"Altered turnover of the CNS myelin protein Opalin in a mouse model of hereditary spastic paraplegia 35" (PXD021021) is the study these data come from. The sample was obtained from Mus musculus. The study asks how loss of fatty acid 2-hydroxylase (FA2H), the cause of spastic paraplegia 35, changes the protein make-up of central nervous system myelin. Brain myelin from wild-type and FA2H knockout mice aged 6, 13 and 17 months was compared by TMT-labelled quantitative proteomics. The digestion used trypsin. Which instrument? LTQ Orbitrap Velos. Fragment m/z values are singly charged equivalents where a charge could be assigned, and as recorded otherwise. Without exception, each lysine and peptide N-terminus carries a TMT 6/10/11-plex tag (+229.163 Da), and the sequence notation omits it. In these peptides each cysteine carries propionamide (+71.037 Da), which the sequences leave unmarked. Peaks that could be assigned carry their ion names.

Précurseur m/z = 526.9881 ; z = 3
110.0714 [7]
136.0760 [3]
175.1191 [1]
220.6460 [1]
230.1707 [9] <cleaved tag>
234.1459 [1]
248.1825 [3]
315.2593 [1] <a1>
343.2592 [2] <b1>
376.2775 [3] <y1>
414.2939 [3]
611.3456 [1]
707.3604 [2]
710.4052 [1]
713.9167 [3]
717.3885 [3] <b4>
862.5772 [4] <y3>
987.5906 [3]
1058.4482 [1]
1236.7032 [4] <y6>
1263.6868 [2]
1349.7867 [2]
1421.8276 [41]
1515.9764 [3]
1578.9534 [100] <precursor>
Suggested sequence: IMQDKEK
Confidence: strong
Mods: only the fixed ones
Matched intensity: 62%
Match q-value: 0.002
From protein: Uncharacterized protein C1orf198 homolog (Q8C3W1)
Order not shown by the fragments: M2-D4, K5-E6